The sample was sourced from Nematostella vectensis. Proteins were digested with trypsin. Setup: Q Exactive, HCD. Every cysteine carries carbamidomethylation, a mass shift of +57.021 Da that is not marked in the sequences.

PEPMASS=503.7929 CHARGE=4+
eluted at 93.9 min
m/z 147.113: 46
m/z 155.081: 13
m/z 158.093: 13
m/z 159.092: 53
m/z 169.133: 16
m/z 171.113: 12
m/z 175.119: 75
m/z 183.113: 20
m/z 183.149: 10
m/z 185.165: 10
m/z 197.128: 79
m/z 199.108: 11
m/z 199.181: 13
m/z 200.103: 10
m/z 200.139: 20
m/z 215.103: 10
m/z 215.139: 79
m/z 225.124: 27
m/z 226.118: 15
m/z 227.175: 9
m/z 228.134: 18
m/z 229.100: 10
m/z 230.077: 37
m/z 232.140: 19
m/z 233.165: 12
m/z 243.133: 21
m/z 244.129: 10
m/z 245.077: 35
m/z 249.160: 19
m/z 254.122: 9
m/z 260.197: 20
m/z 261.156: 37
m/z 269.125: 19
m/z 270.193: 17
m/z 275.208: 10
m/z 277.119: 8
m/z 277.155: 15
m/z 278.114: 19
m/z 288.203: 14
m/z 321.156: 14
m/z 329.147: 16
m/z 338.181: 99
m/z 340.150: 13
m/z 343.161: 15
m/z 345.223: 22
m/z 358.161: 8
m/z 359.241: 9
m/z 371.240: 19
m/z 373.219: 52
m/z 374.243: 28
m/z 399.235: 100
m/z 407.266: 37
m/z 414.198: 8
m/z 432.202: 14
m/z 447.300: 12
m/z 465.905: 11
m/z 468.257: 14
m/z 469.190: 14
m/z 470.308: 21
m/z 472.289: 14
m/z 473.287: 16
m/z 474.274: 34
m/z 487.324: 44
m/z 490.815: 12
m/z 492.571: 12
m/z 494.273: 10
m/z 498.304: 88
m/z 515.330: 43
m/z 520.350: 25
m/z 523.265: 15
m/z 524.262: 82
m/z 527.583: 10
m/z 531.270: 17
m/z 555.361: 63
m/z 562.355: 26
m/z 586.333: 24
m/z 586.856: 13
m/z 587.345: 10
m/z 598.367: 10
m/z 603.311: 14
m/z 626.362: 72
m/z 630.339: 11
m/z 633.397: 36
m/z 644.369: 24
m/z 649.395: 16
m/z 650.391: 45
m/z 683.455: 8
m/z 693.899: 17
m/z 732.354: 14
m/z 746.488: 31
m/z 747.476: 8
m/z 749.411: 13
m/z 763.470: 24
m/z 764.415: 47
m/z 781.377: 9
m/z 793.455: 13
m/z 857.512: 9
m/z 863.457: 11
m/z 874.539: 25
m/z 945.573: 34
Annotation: y1 = 147.11 | b2 = 270.19 | y2 = 275.21 | int VDN = 329.15 | int QVD = 343.16 | a3 = 371.24 | b3 = 399.24 | int DNLA = 414.20 | a4 = 470.31 | y9^2+ = 473.29 | b4 = 498.30 | y5 = 562.36 | y11^2+ = 586.86 | a5 = 598.37 | b5 = 626.36 | y6 = 633.40 | y12^2+ = 644.37 | y13^2+ = 693.90 | y7 = 746.49 | y14-NH3^2+ = 749.41 | y8-NH3 = 857.51 | y16-NH3^2+ = 863.46 | y8 = 874.54 | y9 = 945.57
Plausible peptides: {"RLEVQVDNLAQLASSLKK": "99%"}
Formula: C87H154N26O28
Intensity explained: 27%
Bonds covered: 13 of 17
Protein: Uncharacterized protein (NEMVEDRAFT_v1g171362, A7SJR5)
Location: 825-842
Neutral mass: 2011.142 Da
Order not shown by the fragments: R1-L2, N8-L9, S14-L16